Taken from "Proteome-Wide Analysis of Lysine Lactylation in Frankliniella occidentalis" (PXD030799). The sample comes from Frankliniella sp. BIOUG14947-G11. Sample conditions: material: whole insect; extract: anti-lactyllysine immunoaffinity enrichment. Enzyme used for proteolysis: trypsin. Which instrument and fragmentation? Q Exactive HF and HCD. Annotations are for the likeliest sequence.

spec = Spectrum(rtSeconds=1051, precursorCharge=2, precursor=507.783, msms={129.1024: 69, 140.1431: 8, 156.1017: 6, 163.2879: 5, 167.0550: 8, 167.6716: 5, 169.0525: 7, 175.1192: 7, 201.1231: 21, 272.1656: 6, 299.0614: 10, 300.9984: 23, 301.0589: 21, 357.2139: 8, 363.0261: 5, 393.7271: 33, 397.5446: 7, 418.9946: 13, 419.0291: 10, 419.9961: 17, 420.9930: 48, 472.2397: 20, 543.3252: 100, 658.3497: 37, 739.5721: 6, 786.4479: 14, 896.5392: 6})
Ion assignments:
y1 +R 175.1192
y4 +PAK[Lactyl] 543.3252
y4^2+ 272.1656
y5 +D 658.3497
y6 +K 786.4479
y6^2+ 393.7271
b3 +DLK 357.2139
b4 +D 472.2397
a2 201.1231
Best hit: DLKDPAK[Lactyl]R
ID confidence: 85%
Cleavages seen: 4 of 7